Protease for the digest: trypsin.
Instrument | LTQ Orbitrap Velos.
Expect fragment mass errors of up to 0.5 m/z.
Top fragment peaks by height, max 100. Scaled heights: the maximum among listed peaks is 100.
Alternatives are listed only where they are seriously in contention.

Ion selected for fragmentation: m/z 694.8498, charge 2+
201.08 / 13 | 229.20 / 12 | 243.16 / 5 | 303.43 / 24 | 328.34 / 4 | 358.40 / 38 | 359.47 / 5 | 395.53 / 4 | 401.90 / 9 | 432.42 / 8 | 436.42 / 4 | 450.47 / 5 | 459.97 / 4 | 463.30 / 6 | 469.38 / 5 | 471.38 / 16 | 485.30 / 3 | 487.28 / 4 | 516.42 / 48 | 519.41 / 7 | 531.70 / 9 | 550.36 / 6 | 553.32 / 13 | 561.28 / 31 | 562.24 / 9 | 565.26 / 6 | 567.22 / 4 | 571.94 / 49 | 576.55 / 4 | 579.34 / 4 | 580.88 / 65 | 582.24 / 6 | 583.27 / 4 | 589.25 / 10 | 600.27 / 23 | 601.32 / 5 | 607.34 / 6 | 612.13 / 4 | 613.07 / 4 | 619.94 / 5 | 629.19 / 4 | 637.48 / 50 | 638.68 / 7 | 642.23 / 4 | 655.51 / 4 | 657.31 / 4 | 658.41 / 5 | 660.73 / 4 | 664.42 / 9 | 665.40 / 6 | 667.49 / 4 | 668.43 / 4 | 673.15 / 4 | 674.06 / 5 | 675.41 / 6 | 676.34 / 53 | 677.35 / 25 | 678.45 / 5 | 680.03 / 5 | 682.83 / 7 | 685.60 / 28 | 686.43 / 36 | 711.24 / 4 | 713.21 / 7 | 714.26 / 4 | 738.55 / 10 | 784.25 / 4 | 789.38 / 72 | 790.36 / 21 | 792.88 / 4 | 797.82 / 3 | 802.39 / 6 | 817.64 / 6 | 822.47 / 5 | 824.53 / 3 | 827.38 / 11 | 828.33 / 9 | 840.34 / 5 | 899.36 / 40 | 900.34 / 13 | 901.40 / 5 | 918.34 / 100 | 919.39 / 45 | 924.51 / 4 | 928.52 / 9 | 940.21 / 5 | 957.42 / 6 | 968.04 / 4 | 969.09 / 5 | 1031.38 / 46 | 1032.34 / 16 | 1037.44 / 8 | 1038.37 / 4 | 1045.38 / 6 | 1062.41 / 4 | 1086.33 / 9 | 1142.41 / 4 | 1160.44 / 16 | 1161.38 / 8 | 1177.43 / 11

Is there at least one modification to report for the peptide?
No modifications to list.

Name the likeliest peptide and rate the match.
DIEIELDEEKR [confident]

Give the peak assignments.
201.08 = a2, 229.20 = b2, 303.43 = y2, 358.40 = b3, 359.47 = b3 iso1, 432.42 = y3, 471.38 = b4, 516.42 = y8^2+, 561.28 = y4, 562.24 = y4 iso1, 580.88 = y9^2+, 582.24 = b5-H2O, 600.27 = b5, 601.32 = b5 iso1, 637.48 = y10^2+, 676.34 = y5, 677.35 = y5 iso1, 713.21 = b6, 714.26 = b6 iso1, 789.38 = y6, 790.36 = y6 iso1, 918.34 = y7, 919.39 = y7 iso1, 957.42 = b8, 1031.38 = y8, 1032.34 = y8 iso1, 1086.33 = b9, 1160.44 = y9, 1161.38 = y9 iso1

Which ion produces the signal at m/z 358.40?
The ion b3 gives the peak at m/z 358.40; it corresponds to the first 3 residues (DIE), charge 1+.

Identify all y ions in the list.
y2, y3, y4, y5, y6, y7, y8, y9 and y10.

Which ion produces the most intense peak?
m/z 918.34 = y7; the last 7 residues (ELDEEKR), charge 1+.

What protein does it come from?
Myosin tail domain-containing protein (BEMITA_LOCUS10627, A0A9P0ADE7), residues 501 to 511.